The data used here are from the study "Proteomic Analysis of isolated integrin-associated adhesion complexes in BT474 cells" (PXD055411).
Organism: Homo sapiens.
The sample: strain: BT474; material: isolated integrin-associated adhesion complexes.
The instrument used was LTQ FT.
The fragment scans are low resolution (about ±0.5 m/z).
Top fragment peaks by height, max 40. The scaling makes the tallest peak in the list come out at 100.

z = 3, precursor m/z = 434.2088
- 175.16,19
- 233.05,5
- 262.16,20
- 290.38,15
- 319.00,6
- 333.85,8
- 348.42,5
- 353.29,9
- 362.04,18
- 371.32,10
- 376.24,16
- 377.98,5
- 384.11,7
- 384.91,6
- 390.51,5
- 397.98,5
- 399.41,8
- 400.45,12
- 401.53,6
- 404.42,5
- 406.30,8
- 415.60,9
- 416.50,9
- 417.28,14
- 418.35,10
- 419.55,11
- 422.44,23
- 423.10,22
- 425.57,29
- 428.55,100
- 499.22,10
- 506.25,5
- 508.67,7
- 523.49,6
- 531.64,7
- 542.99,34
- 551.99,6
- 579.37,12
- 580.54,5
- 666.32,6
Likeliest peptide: unidentified
Measured neutral mass: 1299.605 Da